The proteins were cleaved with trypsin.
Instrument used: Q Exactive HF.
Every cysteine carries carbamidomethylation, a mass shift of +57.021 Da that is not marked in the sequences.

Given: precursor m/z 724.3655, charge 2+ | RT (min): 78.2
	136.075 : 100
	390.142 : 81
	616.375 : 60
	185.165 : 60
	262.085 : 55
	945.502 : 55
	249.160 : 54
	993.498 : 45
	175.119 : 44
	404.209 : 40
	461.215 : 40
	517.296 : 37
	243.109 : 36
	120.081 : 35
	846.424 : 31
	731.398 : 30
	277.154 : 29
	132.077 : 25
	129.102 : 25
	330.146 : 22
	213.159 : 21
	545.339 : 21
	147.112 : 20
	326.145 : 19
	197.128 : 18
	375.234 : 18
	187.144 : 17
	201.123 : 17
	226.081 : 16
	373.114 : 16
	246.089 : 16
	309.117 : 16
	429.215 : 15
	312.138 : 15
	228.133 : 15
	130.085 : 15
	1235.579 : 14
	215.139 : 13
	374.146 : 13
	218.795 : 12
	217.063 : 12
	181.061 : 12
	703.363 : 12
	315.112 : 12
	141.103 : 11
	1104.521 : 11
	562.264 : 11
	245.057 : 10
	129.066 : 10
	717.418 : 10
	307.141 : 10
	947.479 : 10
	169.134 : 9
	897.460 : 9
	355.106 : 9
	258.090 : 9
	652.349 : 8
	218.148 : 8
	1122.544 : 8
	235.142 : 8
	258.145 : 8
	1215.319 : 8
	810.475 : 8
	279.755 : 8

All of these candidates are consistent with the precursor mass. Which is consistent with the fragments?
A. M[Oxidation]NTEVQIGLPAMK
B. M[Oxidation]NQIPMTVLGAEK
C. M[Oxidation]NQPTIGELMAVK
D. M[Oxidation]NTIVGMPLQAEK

M[Oxidation]NQIPMTVLGAEK, choice B.

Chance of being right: 0.99
Peaks accounted for: y1-H2O = 129.10; y1-NH3 = 130.09; y1 = 147.11; b2-NH3 = 245.06; y2-H2O = 258.15; b2 = 262.09; internal PMT-H2O = 312.14; b3-CH4SO = 326.15; internal PMT = 330.15; b3-NH3 = 373.11; b3 = 390.14; y4 = 404.21; internal PMTV = 429.22; y5 = 517.30; y6 = 616.38; y7 = 717.42; y9 = 945.50